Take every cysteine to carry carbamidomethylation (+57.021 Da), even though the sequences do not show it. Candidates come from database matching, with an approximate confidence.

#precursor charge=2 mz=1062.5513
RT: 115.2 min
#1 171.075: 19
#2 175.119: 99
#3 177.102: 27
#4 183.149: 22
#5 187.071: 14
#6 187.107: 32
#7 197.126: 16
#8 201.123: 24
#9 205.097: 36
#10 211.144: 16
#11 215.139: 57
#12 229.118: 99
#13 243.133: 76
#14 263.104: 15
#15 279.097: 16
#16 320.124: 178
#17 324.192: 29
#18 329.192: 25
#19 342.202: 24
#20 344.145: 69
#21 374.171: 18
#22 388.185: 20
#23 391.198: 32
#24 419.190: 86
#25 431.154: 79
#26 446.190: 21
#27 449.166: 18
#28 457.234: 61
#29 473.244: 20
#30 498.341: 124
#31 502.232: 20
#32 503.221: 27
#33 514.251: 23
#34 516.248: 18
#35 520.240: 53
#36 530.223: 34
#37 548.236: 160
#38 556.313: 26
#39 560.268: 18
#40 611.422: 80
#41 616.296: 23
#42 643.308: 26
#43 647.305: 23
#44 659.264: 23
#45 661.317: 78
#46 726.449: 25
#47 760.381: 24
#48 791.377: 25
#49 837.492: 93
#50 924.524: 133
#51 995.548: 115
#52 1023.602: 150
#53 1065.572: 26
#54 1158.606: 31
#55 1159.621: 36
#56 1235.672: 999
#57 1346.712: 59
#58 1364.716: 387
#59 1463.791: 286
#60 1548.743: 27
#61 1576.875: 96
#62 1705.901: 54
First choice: GFDVEIVEPDVSPLAVQGPR - 0.99
Modifications: none
Formula: C95H150N24O31
Bond coverage: 13 of 19
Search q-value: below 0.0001
Protein: Dimethylsulfoniopropionate demethylase DmdA (dmdA, Q5LS57)
Location: 138-157
Assigned peaks: 175.12 y1, 329.19 y3, 556.31 y5, 837.49 y8, 924.52 y9, 1023.60 y10, 1235.67 y12, 1364.72 y13, 1463.79 y14, 1576.88 y15, 1705.90 y16, 205.10 b2, 320.12 b3, 419.19 b4, 548.24 b5, 661.32 b6, 760.38 b7, 1346.71 y13-H2O, 530.22 b5-H2O, 643.31 b6-H2O, 177.10 a2, 391.20 a4, 520.24 a5, 183.15 int. PL-CO, 187.11 int. VS, 201.12 int. VE-CO, 211.14 int. PL, 215.14 int. EI-CO, 229.12 int. VE, 243.13 int. EI, 263.10 int. FD, 324.19 int. VEI-H2O, 342.20 int. VEI, 344.15 int. DVE

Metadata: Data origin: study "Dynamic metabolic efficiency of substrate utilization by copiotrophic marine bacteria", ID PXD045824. Species listed for the study: Alteromonas macleodii and Ruegeria pomeroyi DSS-3. Experimental condition: strain: DSS-3; material: cells; medium: acetate. The proteins had been digested by trypsin. The data come from Orbitrap Fusion.